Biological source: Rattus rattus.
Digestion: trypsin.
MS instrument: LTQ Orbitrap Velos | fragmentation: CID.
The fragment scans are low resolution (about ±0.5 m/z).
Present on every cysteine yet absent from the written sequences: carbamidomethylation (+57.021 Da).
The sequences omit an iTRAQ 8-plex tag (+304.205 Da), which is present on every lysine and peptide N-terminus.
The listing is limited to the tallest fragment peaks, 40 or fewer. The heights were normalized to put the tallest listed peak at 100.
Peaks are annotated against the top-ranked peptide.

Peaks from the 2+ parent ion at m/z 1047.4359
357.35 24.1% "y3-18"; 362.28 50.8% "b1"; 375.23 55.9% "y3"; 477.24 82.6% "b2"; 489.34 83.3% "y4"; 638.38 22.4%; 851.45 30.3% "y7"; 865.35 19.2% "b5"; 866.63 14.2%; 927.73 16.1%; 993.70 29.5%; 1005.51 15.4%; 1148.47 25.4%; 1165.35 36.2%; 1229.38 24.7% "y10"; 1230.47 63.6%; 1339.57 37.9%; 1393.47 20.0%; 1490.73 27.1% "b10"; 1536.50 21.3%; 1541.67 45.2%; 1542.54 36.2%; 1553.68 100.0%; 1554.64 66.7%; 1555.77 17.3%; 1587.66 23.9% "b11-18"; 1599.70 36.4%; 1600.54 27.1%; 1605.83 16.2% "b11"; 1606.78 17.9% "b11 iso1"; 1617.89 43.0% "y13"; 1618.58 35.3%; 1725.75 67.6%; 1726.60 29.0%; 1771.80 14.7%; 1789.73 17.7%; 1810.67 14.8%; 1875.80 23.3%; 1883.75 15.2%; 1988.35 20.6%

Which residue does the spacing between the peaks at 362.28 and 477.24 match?
Observed 114.96, residue mass 115.03, matched to aspartate (D).

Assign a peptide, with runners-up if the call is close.
GDCVECM(ox)ACSDNTVR
ID confidence: 0.99
Also possible: none close